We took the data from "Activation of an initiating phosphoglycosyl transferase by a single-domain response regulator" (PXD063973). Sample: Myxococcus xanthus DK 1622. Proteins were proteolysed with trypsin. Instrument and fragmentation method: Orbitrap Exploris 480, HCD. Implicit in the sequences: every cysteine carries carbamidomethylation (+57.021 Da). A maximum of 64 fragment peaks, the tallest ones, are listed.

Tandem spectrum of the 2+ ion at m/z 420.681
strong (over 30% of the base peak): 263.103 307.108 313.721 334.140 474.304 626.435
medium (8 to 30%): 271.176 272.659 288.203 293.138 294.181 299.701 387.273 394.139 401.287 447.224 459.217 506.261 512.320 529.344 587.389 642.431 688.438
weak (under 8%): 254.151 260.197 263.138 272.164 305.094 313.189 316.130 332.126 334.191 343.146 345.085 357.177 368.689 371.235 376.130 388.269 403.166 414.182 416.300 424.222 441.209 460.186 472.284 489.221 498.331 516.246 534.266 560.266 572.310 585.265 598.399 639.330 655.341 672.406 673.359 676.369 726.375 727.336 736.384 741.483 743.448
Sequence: DFALSCGA (confidence 0.99)
Mods: only the fixed ones
Chemical formula: C35H53N9O13S
Monoisotopic mass: 839.3484 Da
Cleavages seen: 4 of 7
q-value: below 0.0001
Source protein: Uncharacterized protein (MXAN_7212, Q1CW98)
Protein positions: 141-148
Species: Myxococcus xanthus
Measured neutral mass: 839.347 Da
Matched peaks: b3 (334.140) | b2 (263.103) | y3 (307.108) | b4 (447.224) | y4 (394.139) | int SCG (305.094) | b5-H2O (516.246) | b3-H2O (316.130) | y4-H2O (376.130)
Apparently also in the isolation window: SKNELTLSVLR (3+), giving y2 (288.203) | y3 (387.273) | b4 (459.217) | y4 (474.304) | y5 (587.389) | y6 (688.438)